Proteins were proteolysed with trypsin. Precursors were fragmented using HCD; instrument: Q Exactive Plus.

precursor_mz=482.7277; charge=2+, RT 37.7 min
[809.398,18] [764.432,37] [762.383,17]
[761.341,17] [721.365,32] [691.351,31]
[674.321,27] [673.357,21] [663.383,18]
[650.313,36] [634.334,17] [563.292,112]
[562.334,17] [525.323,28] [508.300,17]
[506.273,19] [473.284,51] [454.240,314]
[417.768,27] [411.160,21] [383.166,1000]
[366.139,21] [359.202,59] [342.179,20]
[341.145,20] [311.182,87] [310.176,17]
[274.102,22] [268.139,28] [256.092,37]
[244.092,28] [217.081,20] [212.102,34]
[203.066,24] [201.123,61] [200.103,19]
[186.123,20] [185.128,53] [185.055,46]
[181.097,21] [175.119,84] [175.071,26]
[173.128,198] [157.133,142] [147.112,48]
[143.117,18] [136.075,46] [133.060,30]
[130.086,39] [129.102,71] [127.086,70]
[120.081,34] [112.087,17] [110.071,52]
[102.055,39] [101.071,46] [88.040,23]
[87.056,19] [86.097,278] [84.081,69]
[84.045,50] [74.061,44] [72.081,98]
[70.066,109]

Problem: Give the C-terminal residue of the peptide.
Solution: R, that is, arginine.

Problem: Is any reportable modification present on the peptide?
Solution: No reportable modification.

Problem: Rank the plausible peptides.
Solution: DSAQGFPSR
P(correct): 99%
Not ruled out: none close

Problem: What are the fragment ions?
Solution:
y(5) 563.29
P immonium 70.07
y(1) 175.12
y(3) 359.20
Q-17 immonium 84.05
Q immonium 101.07
b(2)-18 185.06
b(3)-18 256.09
F immonium 120.08
y(6) 691.35
y(6)-17 674.32
a(2) 175.07
b(2) 203.07
a(1) 88.04
b(3) 274.10
y(3)-17 342.18
y(4) 506.27
y(7) 762.38
R-17 immonium 112.09

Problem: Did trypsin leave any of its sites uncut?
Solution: Missed cleavages: none.

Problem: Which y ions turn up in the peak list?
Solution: y1, y3, y4, y5, y6 and y7.

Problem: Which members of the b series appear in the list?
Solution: b2 and b3.

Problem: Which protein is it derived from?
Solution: Protein piccolo (Pclo, Q9QYX7), residues 1417 to 1425.